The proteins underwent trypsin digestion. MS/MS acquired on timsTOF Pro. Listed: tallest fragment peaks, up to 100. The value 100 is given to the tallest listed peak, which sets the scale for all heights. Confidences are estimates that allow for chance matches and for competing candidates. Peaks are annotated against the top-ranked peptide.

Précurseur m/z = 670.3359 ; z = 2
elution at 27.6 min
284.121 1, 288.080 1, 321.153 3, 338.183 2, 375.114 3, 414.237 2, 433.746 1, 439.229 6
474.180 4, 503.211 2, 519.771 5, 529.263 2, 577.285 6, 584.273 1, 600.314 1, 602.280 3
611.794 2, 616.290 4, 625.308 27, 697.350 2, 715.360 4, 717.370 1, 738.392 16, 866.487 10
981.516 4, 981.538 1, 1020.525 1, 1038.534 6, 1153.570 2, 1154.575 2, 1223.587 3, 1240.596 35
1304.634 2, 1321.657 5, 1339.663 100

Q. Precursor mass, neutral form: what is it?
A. 1338.657 Da = 2 × (m/z − 1.00728).

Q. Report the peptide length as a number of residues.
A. It contains 11 residues.

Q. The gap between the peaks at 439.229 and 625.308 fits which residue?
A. The residue matching the gap of 186.079 is tryptophan (W), residue mass 186.079.

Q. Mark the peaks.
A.
284.12,b3-H2O
288.08,int. DGD
321.15,y2-NH3
338.18,y2
375.11,int. SDGD
414.24,int. GDKI
433.75,y6 2+
439.23,y3
474.18,b5
519.77,y8 2+
577.29,y9 2+
584.27,b6-H2O
602.28,b6
611.79,y10-H2O 2+
625.31,y4
697.35,b7-H2O
715.36,b7
738.39,y5
866.49,y6
981.52,y7
1020.53,y8-H2O
1038.53,y8
1153.57,y9
1154.58,y9 13C
1240.60,y10
1339.66,prec

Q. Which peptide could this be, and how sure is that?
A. VSDGDKIWTYR, very high

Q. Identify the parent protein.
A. Dihydrolipoyl dehydrogenase (CCNA_01805, A0A0H3C955), residues 159 to 169.

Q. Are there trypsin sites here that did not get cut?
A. The sequence shows 1: after K6.